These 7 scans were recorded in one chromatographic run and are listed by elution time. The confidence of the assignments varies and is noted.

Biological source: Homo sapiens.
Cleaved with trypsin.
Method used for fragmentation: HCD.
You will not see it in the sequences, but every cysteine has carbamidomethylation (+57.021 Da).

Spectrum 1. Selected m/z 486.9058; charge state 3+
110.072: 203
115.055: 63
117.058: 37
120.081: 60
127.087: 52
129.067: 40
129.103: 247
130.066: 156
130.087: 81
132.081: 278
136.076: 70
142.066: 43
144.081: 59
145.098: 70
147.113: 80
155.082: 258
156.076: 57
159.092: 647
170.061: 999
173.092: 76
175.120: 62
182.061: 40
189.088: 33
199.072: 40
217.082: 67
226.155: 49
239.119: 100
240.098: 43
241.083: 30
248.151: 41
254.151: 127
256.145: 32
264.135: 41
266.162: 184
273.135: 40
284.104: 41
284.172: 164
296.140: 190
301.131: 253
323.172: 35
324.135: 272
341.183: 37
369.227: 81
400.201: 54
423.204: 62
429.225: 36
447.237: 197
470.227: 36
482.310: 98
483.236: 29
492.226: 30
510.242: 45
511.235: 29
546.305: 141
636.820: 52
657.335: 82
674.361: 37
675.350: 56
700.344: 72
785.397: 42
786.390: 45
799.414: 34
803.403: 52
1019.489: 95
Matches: {"WPGVSEQQ[Deamidated]VYHK": "75%", "WPGVSEQ[Deamidated]QVYHK": "25%"}
Peak labels, assuming the first: 110.072 is imm(H) | 129.103 is y1-H2O+ | 130.087 is y1-NH3+ | 136.076 is imm(Y) | 147.113 is y1+ | 159.092 is imm(W) | 254.151 is int(PGV) | 256.145 is a2+ | 266.162 is y2-H2O+ | 284.172 is y2+ | 341.183 is int(PGVS) | 400.201 is int(VYH) | 429.225 is y3-H2O+ | 447.237 is y3+ | 470.227 is int(PGVSE) | 510.242 is y8++ | 546.305 is y4+ | 636.820 is y11++ | 675.350 is y5+ | 786.390 is y6-NH3+ | 803.403 is y6+ | 1019.489 is y8+

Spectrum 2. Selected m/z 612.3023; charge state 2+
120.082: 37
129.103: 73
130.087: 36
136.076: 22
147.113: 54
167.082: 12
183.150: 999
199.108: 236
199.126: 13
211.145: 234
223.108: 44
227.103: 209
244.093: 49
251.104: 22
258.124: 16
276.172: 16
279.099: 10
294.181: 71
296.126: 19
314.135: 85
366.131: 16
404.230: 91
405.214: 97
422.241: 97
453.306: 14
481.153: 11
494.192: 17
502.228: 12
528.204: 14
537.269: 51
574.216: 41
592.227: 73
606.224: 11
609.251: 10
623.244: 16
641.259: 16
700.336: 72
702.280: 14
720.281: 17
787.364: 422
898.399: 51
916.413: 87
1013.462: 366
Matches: {"PLPESYDQFK": "99%"}
Monoisotopic mass: 1222.5870 Da; Explained intensity: 95%; Backbone bonds with an ion: 8 of 9
Peak labels: 120.082 is imm(F) | 129.103 is y1-H2O+ | 130.087 is y1-NH3+ | 136.076 is imm(Y) | 147.113 is y1+ | 183.150 is a2+ | 199.108 is int(PE-CO) | 211.145 is b2+ | 223.108 is int(SY-CO) | 227.103 is int(PE) | 244.093 is int(DQ) | 251.104 is int(SY) | 276.172 is y2-H2O+ | 279.099 is int(YD) | 294.181 is y2+ | 296.126 is int(PES-H2O) | 314.135 is int(PES) | 366.131 is int(SYD) | 404.230 is y3-H2O+ | 405.214 is y3-NH3+ | 422.241 is y3+ | 494.192 is int(SYDQ) | 537.269 is y4+ | 592.227 is int(PESYD) | 700.336 is y5+ | 720.281 is int(PESYDQ) | 787.364 is y6+ | 898.399 is y7-H2O+ | 916.413 is y7+ | 1013.462 is y8+

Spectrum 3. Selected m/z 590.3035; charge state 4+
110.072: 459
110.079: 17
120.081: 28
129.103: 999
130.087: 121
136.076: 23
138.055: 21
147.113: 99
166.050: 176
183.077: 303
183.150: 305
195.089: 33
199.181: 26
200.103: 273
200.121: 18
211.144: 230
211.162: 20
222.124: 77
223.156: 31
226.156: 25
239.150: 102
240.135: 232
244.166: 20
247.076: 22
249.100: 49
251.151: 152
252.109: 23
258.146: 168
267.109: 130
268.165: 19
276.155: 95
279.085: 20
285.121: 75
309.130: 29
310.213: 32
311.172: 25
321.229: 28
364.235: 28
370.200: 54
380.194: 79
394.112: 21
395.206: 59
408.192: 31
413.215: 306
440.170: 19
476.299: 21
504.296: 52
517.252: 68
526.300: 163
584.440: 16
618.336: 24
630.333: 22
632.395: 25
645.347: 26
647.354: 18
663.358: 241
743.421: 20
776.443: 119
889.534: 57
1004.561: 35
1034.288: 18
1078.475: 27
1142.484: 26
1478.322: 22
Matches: {"AQKPLVGHNM[Oxidation]MMDLLHLHEK": "30%", "AQKPLVGHNMM[Oxidation]MDLLHLHEK": "30%", "AQKPLVGHNMMM[Oxidation]DLLHLHEK": "30%"}
Peak labels, assuming the first: 110.072 is imm(H) | 129.103 is y1-H2O+ | 130.087 is y1-NH3+ | 147.113 is y1+ | 183.077 is b2-NH3+ | 183.150 is int(PL-CO) | 195.089 is int(GH) | 200.103 is b2+ | 211.144 is int(PL) | 223.156 is int(LH-CO) | 226.156 is int(KP) | 247.076 is int(MD) | 249.100 is int(HE-H2O) | 251.151 is int(LH) | 252.109 is int(HN) | 258.146 is y2-H2O+ | 267.109 is int(HE) | 276.155 is y2+ | 279.085 is int(M[Oxidation]M) | 309.130 is int(GHN) | 310.213 is int(PLV) | 311.172 is b3-NH3+ | 364.235 is int(LLH) | 380.194 is int(LHE) | 395.206 is y3-H2O+ | 413.215 is y3+ | 504.296 is int(PLVGH) | 517.252 is int(HLHE) | 526.300 is y4+ | 618.336 is int(PLVGHN) | 645.347 is y5-H2O+ | 663.358 is y5+ | 776.443 is y6+ | 889.534 is y7+ | 1004.561 is y8+

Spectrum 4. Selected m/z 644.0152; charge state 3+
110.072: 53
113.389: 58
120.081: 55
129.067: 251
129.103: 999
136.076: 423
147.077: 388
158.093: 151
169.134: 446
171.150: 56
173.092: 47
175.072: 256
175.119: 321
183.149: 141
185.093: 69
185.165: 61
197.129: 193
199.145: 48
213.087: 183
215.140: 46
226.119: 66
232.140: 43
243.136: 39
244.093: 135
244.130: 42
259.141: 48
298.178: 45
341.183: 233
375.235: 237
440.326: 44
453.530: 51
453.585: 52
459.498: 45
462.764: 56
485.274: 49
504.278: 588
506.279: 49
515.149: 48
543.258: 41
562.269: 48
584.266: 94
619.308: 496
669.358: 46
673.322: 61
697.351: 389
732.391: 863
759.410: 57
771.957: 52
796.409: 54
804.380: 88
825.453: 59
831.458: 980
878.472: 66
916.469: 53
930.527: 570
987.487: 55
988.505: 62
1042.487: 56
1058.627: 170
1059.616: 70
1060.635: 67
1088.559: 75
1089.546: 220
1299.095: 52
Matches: {"SSPDKDQIKVVIDEVTR selected as M+1": "90%"}
Monoisotopic mass: 1928.0215 Da; Explained intensity: 59%; Backbone bonds with an ion: 10 of 16
Peak labels: 147.077 is a2+ | 158.093 is y1-NH3+ | 171.150 is int(VV-CO) | 175.072 is b2+ | 175.119 is y1+ | 185.093 is int(SP) | 199.145 is int(VV) | 213.087 is int(PD) | 244.093 is int(DQ) | 244.130 is a3+ | 259.141 is y2-NH3+ | 341.183 is int(PDK) | 375.235 is y3+ | 440.326 is int(IKVV) | 485.274 is int(KDQI) | 504.278 is y4+ | 584.266 is int(PDKDQ) | 619.308 is y5+ | 697.351 is int(PDKDQI) | 732.391 is y6+ | 771.957 is y13++ | 831.458 is y7+ | 930.527 is y8+ | 1058.627 is y9+

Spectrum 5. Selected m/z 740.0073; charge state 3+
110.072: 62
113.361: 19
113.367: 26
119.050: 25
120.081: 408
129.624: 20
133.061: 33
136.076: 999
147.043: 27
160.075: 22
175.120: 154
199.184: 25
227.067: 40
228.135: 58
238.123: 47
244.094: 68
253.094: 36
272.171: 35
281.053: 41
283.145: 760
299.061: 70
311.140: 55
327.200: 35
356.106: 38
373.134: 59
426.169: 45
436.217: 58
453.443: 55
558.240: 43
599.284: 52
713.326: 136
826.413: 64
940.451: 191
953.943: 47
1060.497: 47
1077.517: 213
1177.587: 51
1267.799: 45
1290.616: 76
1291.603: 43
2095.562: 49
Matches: {"YFDQEMLNVHNLNYSSSR selected as M+1": "90%"}
Monoisotopic mass: 2215.9957 Da; Explained intensity: 80%; Backbone bonds with an ion: 10 of 17
Peak labels: 110.072 is imm(H) | 120.081 is imm(F) | 136.076 is imm(Y) | 175.120 is y1+ | 228.135 is int(LN) | 244.094 is int(DQ) | 283.145 is a2+ | 311.140 is b2+ | 426.169 is b3+ | 436.217 is y4+ | 599.284 is y5+ | 713.326 is y6+ | 826.413 is y7+ | 940.451 is y8+ | 953.943 is y16++ | 1060.497 is y9-NH3+ | 1077.517 is y9+ | 1290.616 is y11+

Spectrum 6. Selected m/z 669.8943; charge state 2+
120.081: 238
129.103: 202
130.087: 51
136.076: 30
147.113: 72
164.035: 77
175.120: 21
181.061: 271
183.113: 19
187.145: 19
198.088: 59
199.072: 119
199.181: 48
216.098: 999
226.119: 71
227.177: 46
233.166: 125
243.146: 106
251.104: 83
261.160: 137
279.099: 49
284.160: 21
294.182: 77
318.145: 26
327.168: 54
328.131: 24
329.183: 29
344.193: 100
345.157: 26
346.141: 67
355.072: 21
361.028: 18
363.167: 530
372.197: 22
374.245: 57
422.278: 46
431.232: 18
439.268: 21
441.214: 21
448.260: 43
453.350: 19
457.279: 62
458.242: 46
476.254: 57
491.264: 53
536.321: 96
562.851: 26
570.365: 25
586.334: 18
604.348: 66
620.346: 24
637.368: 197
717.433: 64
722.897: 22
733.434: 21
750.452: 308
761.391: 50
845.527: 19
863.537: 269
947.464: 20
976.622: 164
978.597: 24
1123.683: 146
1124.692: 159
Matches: {"SQFLLLTNKFK": "99%"}
Monoisotopic mass: 1337.7707 Da; Explained intensity: 79%; Backbone bonds with an ion: 9 of 10
Peak labels: 120.081 is imm(F) | 129.103 is y1-H2O+ | 130.087 is y1-NH3+ | 147.113 is y1+ | 198.088 is b2-H2O+ | 199.072 is b2-NH3+ | 199.181 is int(LL-CO) | 216.098 is b2+ | 227.177 is int(LL) | 233.166 is int(FL-CO) | 243.146 is int(NK) | 261.160 is int(FL) | 294.182 is y2+ | 329.183 is int(LTN) | 344.193 is int(TNK) | 345.157 is b3-H2O+ | 346.141 is b3-NH3+ | 363.167 is b3+ | 374.245 is int(FLL) | 422.278 is y3+ | 448.260 is a4+ | 457.279 is int(LTNK) | 458.242 is b4-H2O+ | 476.254 is b4+ | 491.264 is int(TNKF) | 536.321 is y4+ | 620.346 is y5-NH3+ | 637.368 is y5+ | 750.452 is y6+ | 845.527 is y7-H2O+ | 863.537 is y7+ | 976.622 is y8+ | 1123.683 is y9+ | 1124.692 is y9+ 13C

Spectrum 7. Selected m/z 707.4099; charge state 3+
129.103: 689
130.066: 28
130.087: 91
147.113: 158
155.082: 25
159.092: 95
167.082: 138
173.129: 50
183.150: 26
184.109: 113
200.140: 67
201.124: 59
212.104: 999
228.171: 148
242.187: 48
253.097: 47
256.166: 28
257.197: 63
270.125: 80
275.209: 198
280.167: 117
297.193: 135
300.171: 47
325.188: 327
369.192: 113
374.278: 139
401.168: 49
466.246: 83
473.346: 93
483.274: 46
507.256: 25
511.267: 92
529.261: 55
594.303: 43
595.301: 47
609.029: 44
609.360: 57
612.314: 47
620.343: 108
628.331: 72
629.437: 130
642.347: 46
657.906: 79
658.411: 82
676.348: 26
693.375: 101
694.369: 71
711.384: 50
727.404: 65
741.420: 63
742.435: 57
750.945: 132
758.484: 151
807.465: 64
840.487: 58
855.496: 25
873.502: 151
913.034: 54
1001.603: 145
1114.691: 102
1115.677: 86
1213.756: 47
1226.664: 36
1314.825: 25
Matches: {"[Gln->pyro-Glu]-QALPNIWTVLKDEGVVVKK": "99%"}
Monoisotopic mass: 2119.2041 Da; Explained intensity: 52%; Backbone bonds with an ion: 14 of 18
Peak labels: 129.103 is y1-H2O+ | 130.087 is y1-NH3+ | 147.113 is y1+ | 155.082 is a2+ | 159.092 is imm(W) | 256.166 is int(GVV) | 257.197 is y2-H2O+ | 275.209 is y2+ | 325.188 is int(LPN) | 374.278 is y3+ | 401.168 is int(DEGV) | 473.346 is y4+ | 507.256 is b5+ | 511.267 is int(PNIW) | 609.029 is y16+++ | 609.360 is y16+++ 13C | 612.314 is int(PNIWT) | 620.343 is b6+ | 629.437 is y6+ | 657.906 is y12++ | 658.411 is y12++ 13C | 711.384 is int(PNIWTV) | 742.435 is y13-NH3++ | 750.945 is y13++ | 758.484 is y7+ | 855.496 is y8-H2O+ | 873.502 is y8+ | 913.034 is y16++ | 1001.603 is y9+ | 1114.691 is y10+ | 1213.756 is y11+